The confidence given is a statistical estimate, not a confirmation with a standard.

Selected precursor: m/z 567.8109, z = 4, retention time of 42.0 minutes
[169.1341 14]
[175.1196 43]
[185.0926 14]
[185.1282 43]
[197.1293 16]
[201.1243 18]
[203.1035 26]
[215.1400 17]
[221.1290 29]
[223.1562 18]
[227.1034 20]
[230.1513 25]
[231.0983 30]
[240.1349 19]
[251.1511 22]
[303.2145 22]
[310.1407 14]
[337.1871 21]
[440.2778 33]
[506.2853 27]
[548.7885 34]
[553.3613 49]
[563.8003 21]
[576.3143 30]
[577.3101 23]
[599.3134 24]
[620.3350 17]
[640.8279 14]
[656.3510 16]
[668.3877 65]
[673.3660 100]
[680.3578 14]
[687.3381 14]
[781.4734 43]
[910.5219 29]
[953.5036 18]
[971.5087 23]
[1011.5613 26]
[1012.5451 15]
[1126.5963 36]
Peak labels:
mz,ion
175.12,y1
303.21,y2
440.28,y3
553.36,y4
185.13,y4+++
668.39,y5
781.47,y6
910.52,y7
1011.56,y8
506.29,y8++
1126.60,y9
563.80,y9++
620.34,y10++
680.36,y17+++
230.15,b2
1012.55,b9-NH3
203.10,internal TE-CO
223.16,internal LH-CO
231.10,internal TE
251.15,internal LH
ID: TKTEAQKELLDTELDLHKR, probability 99%
Calculated mass: 2267.2121 Da | Source protein: RNA-binding protein 27 (RBM27, Q9P2N5) | Measured neutral mass: 2267.214 Da | Order not fixed by the main ion series: T1-K2, T3-L9

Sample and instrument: Sample origin: Homo sapiens. Cell lysates digested; peptides fractionated (HLB fractions), phosphopeptides enriched by IMAC (fractions 1, 2-3) or TiO2 (elutions 1, 2); non-enriched peptides also analysed; LC-MS/MS on Q Exactive, duplicate injections. Sample details: material: cultured colon cancer cells; method: Q Exactive LC-MS/MS. Protease used: trypsin. The fragments were produced by HCD.